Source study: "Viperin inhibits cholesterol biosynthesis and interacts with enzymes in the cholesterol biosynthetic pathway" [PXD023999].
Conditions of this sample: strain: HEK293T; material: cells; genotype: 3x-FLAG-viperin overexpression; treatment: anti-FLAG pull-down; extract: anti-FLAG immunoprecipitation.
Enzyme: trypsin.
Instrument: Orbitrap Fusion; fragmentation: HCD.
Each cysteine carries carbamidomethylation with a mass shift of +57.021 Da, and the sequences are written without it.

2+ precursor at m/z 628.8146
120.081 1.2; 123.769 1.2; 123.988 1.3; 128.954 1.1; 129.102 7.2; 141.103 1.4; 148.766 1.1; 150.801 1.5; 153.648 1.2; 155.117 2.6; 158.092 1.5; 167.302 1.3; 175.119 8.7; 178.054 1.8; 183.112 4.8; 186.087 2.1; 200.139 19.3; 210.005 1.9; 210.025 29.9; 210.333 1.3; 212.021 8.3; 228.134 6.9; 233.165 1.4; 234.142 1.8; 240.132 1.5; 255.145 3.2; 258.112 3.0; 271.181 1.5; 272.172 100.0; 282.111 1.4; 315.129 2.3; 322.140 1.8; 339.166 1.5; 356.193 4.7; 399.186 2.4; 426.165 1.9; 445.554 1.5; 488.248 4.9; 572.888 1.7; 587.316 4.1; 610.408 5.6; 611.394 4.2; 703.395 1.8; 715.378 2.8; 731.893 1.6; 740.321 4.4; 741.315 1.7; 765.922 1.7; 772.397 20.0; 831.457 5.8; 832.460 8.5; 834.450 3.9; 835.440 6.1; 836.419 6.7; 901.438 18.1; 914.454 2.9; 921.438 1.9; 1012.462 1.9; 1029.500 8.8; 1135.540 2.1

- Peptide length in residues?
  Length: 11 residues.

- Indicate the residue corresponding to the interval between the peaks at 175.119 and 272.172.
  Measured gap 97.053 versus residue mass 97.053: a match to proline (P).

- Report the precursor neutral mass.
  Evaluating 2 × (m/z − 1.00728) gives 1255.615 Da.

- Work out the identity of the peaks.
  y1 +R 175.119, y2 +P 272.172, y4 +TD 488.248, y5 +V 587.316, y6 +Q 715.378, y7 +G 772.397, y8 +E 901.438, y9 +Q 1029.500, b2 +NL 228.134, b3 +Q 356.193, y1-17 158.092, y2-17 255.145, y9-17 1012.462, b3-17 339.166, a2 200.139, int GQ 186.087, int QEG 315.129

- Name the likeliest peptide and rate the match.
  NLQEGQVTDPR (high)

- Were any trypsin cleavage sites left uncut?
  None.